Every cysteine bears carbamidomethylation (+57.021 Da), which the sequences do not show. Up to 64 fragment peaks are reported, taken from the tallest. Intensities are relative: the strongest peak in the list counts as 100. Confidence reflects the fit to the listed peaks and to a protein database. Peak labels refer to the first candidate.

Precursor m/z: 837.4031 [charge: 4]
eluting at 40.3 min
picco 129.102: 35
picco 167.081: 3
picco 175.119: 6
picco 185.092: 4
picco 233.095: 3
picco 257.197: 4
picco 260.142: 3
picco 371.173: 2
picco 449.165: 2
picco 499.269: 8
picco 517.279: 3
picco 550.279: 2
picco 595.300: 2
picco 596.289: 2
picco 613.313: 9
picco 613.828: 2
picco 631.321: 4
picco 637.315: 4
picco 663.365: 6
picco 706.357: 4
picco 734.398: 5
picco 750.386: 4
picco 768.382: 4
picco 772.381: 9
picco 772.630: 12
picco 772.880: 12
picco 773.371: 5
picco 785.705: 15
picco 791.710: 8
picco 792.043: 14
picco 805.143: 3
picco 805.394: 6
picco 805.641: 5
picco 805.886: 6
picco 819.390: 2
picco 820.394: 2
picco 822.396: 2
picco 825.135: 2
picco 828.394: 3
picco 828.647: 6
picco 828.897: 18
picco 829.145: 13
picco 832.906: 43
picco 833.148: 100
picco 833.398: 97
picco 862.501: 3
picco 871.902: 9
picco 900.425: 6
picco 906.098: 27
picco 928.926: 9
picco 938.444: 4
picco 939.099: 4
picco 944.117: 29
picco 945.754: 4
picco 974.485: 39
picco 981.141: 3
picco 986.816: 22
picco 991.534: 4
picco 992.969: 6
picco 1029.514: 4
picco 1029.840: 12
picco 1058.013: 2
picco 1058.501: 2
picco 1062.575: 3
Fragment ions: precursor-NH3++++ (833.15), precursor-NH3++++ isotope (833.40), precursor-H2O++++ (832.91), y8 (974.49), y23+++ (944.12), y22+++ (906.10), y24+++ (986.82), b19+++ isotope (792.04), y25++++ isotope (772.63), y25++++ 2nd isotope (772.88), y25+++ isotope (1029.84), b5-H2O (613.31), y25++++ (772.38), b19+++ (791.71), b4-H2O (499.27), y26++++ 3rd isotope (805.89), y1 (175.12), y26++++ isotope (805.39), y26++++ 2nd isotope (805.64), b5 (631.32), internal KK (257.20), y25+++ (1029.51), internal SP (185.09), y5 (637.32), y6 (750.39), y26++++ (805.14), internal SP-H2O (167.08), a2 (233.10), internal MK (260.14), b4 (517.28), y7-NH3 (820.39), b3-H2O (371.17), y4 (550.28)
Sequence: EMKKNPMTNYTTVRREFMDHSISPFMR
Match confidence: fairly high
Modified residues: none
Calculated monoisotopic mass: 3345.5879 Da
Share of listed intensity explained: 73%
Backbone bonds with an ion: 10 of 26
Source protein: Sulfotransferase 1A2 (SULT1A2, P50226)
Location: 231-257
Precursor neutral mass: 3345.583 Da
Residues whose order the peaks leave open: P6-D19, H20-S21, P24-M26

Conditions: Species sampled: Homo sapiens. Digest: trypsin. Fragmentation used: HCD.